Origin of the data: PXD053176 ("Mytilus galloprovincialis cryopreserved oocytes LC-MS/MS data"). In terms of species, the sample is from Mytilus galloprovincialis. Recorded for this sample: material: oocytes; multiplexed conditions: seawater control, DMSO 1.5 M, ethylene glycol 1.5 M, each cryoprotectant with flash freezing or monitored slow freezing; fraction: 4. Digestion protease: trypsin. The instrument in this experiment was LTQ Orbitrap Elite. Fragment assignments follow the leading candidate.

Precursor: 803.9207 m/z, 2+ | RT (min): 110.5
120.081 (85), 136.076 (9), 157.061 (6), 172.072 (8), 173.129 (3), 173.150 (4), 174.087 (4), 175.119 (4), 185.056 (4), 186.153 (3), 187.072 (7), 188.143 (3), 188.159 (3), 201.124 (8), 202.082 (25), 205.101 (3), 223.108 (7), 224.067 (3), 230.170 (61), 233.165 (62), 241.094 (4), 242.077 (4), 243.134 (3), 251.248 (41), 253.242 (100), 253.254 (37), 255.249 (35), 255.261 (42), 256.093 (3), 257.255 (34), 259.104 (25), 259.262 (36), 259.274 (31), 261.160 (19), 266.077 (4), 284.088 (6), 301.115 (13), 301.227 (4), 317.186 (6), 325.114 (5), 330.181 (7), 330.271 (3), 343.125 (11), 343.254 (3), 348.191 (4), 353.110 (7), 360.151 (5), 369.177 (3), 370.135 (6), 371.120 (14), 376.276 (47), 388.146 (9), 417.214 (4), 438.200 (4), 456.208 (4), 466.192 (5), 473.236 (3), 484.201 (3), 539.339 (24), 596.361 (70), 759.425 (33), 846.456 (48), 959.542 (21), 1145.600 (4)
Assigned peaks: y1 +K[TMT6plex] at 376.276; y2 +Y at 539.339; y3 +G at 596.361; y4 +Y at 759.425; y5 +S at 846.456; y6 +L at 959.542; y8 +GE at 1145.600; b2 +FL at 261.160; b3 +S at 348.191; b3-H2O at 330.181; a2 at 233.165; internal SNG-H2O at 241.094; internal SNG at 259.104; internal NGE at 301.115; internal SNGE at 388.146; imm F at 120.081; imm Y at 136.076; cleaved tag at 230.170
What it could be:
1. FLSNGELSYGYK[TMT6plex] (prob. 99%)
Mods: a TMT 6/10/11-plex tag on K12
Elemental formula: C72[13C]4H112N15[15N]O22
Theoretical neutral mass: 1605.8242 Da
Explained intensity: 49%
Backbone bonds with an ion: 9 of 11
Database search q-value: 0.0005
Observed mass: 1605.827 Da